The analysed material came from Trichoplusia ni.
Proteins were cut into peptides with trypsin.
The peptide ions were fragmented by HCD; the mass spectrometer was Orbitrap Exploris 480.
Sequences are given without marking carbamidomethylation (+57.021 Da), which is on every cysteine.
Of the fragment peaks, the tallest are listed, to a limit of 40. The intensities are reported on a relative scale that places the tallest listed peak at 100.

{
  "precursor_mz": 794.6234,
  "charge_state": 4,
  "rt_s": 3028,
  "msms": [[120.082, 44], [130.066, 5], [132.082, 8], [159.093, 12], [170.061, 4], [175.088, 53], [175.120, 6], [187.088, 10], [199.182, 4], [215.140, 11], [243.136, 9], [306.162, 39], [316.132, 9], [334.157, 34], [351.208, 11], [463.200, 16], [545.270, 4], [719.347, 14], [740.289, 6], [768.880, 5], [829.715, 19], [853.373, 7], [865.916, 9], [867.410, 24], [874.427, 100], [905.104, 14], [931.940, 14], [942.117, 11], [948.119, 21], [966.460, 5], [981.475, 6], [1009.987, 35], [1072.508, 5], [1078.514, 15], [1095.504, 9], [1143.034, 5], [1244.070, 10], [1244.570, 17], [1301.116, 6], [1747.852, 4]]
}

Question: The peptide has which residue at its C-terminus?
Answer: It is arginine (R).

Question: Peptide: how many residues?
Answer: Peptide length = 27 residues.

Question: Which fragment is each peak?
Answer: 175.120 = y1, 351.208 = y5++, 545.270 = y9++, 768.880 = y13++, 1747.852 = y15, 874.427 = y15++, 931.940 = y16++, 981.475 = y17++, 1009.987 = y18++, 1078.514 = y19++, 719.347 = y19+++, 1143.034 = y20++, 1244.070 = y22++, 829.715 = y22+++, 867.410 = y23+++, 905.104 = y24+++, 948.119 = y25+++, 334.157 = b2, 463.200 = b3, 865.916 = y15-NH3++, 306.162 = a2, 215.140 = int EI-CO, 243.136 = int EI, 316.132 = int WE, 120.082 = F immonium, 159.093 = W immonium, 1244.570 = y22++ 13C

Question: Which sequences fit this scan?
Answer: FWEIISDEHGVDPNGNYIGESDLQRER (confidence 0.99)

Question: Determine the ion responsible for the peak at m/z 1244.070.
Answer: Ion: y22++. m/z: 1244.070. Corresponds to the last 22 residues (SDEHGVDPNGNYIGESDLQRER), charge 2+.